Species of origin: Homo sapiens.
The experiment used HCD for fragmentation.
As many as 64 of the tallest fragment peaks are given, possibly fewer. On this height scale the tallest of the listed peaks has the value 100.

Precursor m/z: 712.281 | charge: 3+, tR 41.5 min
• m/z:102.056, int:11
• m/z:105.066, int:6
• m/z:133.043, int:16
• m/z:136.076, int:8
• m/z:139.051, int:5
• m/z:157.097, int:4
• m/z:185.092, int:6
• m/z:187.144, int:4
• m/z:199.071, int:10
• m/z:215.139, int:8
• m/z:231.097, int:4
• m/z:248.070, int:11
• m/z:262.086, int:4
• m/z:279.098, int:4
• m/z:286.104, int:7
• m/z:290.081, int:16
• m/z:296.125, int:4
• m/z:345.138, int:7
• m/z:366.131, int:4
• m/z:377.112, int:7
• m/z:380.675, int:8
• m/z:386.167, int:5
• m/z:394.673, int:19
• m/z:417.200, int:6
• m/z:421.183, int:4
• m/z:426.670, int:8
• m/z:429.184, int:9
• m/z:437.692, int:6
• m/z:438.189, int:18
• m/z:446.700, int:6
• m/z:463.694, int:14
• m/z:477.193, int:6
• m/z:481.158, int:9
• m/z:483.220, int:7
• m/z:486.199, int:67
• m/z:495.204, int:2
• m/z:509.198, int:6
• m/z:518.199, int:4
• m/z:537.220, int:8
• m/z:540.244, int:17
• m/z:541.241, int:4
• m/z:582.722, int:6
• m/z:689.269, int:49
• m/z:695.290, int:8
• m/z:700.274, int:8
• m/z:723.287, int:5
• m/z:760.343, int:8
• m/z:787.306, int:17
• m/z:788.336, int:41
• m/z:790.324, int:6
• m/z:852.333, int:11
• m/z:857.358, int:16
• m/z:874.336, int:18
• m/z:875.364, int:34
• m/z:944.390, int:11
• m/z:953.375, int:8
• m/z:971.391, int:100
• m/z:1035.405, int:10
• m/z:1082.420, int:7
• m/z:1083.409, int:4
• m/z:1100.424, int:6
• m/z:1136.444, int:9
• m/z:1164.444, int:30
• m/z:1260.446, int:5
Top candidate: C(cam)REGGEVSC(cam)EPSSC(cam)GPHET
Estimated probability: 0.99
Mods: carbamidomethylation on C1, carbamidomethylation on C9 and carbamidomethylation on C14; Calculated mass: 2133.8150 Da; Matched intensity: 77%; Backbone bonds with an ion: 11 of 18; From protein: IgGFc-binding protein (FCGBP, Q9Y6R7)
Fragment matches: y3 +HET (386.17); y4 +P (483.22); y5 +G (540.24); y6 +C(cam) (700.27); y7 +S (787.31); y8 +S (874.34); y9 +P (971.39); y9^2 (486.20); y10 +E (1100.42); b6 (689.27); b6^2 (345.14); b7 +V (788.34); b7^2 (394.67); b8 +S (875.36); b8^2 (438.19); b9 +C(cam) (1035.41); b9^2 (518.20); b10 +E (1164.44); b10^2 (582.72); y1-H2O (102.06); y2-H2O (231.10); y9-H2O (953.38); y9-H2O^2 (477.19); y10-H2O (1082.42); b8-H2O (857.36); b8-H2O^2 (429.18); b9-H2O^2 (509.20); a1 (133.04); a7 (760.34); a10 (1136.44); int. PS-CO (157.10); int. PS (185.09); int. SC(cam) (248.07); int. C(cam)E-CO (262.09); int. C(cam)E (290.08); int. SC(cam)E (377.11); int. GPHE (421.18)